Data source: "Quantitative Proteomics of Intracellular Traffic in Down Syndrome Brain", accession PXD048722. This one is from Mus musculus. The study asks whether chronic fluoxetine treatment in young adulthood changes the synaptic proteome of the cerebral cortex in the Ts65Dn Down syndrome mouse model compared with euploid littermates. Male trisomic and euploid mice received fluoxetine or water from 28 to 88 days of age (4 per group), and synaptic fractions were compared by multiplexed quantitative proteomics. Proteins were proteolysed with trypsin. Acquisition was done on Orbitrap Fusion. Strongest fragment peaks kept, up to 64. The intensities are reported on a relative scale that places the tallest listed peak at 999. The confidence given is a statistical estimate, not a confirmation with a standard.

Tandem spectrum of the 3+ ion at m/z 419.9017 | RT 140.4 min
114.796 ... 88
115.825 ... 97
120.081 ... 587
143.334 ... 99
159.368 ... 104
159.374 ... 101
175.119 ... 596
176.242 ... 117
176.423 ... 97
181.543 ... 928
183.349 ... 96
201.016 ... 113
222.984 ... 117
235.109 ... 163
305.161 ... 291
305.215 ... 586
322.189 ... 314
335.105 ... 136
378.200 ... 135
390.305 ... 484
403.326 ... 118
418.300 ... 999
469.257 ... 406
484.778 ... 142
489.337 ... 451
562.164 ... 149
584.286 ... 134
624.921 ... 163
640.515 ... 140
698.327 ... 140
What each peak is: y1 at 175.12, y2 at 322.19, y3 at 469.26, y4 at 584.29, y5 at 698.33, b1 at 418.30, b2 at 489.34, y2-NH3 at 305.16, a1 at 390.31, immonium F at 120.08, whole tag at 305.22
Interpretation: [TMTpro]-LAANDFFR
Conf.: very strong
Monoisotopic mass: 1256.6838 Da; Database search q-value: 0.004; Protein: Mitochondrial glutamate carrier 1 (Slc25a22, Q9D6M3); Protein positions: 84-91; Measured neutral mass: 1256.683 Da; Order taken from the database: none